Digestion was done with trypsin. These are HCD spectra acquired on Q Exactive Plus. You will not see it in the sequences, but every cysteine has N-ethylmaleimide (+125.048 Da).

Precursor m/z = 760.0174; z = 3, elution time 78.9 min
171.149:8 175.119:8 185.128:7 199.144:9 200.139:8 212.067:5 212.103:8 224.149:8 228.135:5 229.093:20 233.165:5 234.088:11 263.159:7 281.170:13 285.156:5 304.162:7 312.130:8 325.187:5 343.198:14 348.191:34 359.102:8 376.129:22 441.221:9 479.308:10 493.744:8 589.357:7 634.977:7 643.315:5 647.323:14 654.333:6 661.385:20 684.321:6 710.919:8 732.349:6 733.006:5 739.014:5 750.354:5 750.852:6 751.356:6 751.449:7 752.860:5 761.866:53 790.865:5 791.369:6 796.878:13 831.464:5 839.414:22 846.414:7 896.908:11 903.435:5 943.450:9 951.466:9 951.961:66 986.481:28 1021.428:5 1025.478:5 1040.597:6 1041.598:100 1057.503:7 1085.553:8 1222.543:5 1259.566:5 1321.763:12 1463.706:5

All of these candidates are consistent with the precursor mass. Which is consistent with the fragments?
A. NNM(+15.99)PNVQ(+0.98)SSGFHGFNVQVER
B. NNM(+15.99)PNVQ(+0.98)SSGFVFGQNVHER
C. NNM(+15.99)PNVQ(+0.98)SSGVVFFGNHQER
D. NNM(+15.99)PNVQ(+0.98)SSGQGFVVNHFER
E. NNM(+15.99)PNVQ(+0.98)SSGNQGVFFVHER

Selected: B, NNM(+15.99)PNVQ(+0.98)SSGFVFGQNVHER. Count of matched b and y ions: 12 for A, 17 for B, 11 for C, 11 for D and 12 for E.

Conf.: 0.98
Peak identities:
175.12 → y1
212.07 → b2-NH3
229.09 → b2
304.16 → y2
312.13 → b3-CH4SO
359.10 → b3-NH3
376.13 → b3
441.22 → y3
493.74 → y8^2
634.98 → y17^3
654.33 → y5
732.35 → y13^2
796.88 → y14^2
839.41 → y7
846.41 → y15^2
903.44 → y16^2
943.45 → y17-NH3^2
951.96 → y17^2
986.48 → y8
1025.48 → y18^2
1085.55 → y9
1463.71 → y13